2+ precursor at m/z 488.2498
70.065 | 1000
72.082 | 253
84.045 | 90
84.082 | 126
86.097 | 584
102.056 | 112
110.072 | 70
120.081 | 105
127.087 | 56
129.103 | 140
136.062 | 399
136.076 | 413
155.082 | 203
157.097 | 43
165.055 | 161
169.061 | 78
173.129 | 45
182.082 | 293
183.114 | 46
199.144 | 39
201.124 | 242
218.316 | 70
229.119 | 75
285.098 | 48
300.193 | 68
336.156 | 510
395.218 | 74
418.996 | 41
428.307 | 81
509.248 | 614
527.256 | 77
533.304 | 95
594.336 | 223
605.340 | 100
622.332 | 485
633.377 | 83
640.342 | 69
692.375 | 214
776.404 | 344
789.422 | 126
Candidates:
- EGPSRLPGY [99%]
Mods: none
Formula: C43H66N12O14
Monoisotopic mass: 974.4821 Da
Intensity explained: 69%
Backbone bonds with an ion: 6 of 8
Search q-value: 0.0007
Protein: Nucleoside diphosphate-linked moiety X motif 6 (NUDT6, P53370)
Protein positions: 131-139
Species: Homo sapiens
Observed mass: 974.485 Da
Assigned peaks: 182.082 = y(1) | 336.156 = y(3) | 605.340 = y(5) | 692.375 = y(6) | 789.422 = y(7) | 395.218 = y(7)^2+ | 527.256 = b(5) | 640.342 = b(6) | 169.061 = b(2)-18 | 509.248 = b(5)-18 | 622.332 = b(6)-18 | 776.404 = b(8)-18 | 102.056 = a(1) | 127.087 = int(GP-28) | 155.082 = int(GP) | 70.065 = imm P | 84.045 = imm E-18 | 86.097 = imm L/I | 136.076 = imm Y

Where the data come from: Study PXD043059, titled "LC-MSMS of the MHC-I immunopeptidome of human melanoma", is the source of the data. Taxon: Homo sapiens. The sample: extract: MHC class I immunoprecipitated peptides. The analysis was done without digesting the sample with a protease. Spectra from orbitrap.